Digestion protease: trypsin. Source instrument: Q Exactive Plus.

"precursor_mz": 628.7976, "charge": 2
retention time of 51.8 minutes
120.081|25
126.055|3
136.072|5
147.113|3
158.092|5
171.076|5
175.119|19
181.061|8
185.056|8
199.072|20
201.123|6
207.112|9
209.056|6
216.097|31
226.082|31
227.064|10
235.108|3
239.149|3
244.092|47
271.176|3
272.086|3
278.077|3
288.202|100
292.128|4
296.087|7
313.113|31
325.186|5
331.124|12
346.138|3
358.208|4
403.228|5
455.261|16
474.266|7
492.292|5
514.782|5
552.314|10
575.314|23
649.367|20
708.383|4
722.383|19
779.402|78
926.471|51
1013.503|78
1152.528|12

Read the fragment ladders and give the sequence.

Precursor m/z 628.7976, charge 2+, neutral mass 1255.581 Da.

From a start of water plus a proton (19.018), the y ions read from the C-terminal end:
y1 175.119: +156.101 = R
y2 288.202: +113.083 = L/I
y3 403.228: +115.026 = D
y4 474.266: +71.038 = A
y5 575.314: +101.048 = T
y6 722.383: +147.069 = F
y7 779.402: +57.019 = G
y8 926.471: +147.069 = F
y9 1013.503: +87.032 = S
The last y ion falls 243.08 short of MH+, which corresponds to a gap, perhaps D + Q, or E + N, or G + W

b series, N-terminal end first, starting from the mass of a proton (1.007):
b2 244.092: +243.085 = a gap, perhaps D + Q, or E + N, or G + W
b3 331.124: +87.032 = S

From these steps alone: (243.085 Da)SFGFTADLR. Mass does not tell L from I, so L stands for either.

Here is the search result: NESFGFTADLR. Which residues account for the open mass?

243.085 Da is NE, whose residues add up to 243.086.
The whole peptide comes to 1255.583 Da, against 1255.581 measured.

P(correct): 99%
Identified fragments: 175.12 [y1], 288.20 [y2], 403.23 [y3], 474.27 [y4], 575.31 [y5], 722.38 [y6], 779.40 [y7], 926.47 [y8], 1013.50 [y9], 244.09 [b2], 331.12 [b3], 158.09 [y1-NH3], 271.18 [y2-NH3], 226.08 [b2-H2O], 227.06 [b2-NH3], 313.11 [b3-H2O], 216.10 [a2], 207.11 [internal-SF-CO], 235.11 [internal-SF], 292.13 [internal-SFG], 120.08 [immonium F]